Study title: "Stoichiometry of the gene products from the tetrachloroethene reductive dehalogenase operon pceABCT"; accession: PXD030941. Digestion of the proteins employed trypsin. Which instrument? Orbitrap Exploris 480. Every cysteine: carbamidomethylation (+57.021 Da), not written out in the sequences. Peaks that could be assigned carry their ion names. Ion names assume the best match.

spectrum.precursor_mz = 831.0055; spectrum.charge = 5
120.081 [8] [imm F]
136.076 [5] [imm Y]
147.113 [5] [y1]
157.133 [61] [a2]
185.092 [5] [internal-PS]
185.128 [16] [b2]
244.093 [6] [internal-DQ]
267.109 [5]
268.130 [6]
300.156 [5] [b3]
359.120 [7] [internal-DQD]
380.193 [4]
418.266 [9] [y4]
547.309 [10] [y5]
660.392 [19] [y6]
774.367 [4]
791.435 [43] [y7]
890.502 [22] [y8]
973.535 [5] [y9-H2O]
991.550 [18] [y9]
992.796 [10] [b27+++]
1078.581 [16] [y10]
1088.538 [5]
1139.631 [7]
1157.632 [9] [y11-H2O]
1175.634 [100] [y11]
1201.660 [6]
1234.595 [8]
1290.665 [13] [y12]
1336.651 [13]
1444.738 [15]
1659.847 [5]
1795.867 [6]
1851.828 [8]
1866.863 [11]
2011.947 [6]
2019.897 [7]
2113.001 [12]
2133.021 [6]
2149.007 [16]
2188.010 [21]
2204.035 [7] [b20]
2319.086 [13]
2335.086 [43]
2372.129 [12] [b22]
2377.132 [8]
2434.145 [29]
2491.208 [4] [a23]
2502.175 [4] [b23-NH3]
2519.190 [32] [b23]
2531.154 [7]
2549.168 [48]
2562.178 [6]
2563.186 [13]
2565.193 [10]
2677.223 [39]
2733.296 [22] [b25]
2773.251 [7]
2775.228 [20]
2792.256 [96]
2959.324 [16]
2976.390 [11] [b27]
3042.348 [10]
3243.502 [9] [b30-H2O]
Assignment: AIDNGEEVHTDTSYPIHRPAPAFVDQDPSTVMLETGIK
Conf.: 90%
Calculated monoisotopic mass: 4149.9953 Da | Bonds covered: 16 of 37 | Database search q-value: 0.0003 | Order not shown by the fragments: A1-I2, N4-A20, P21-A22, V24-D25, T35-I37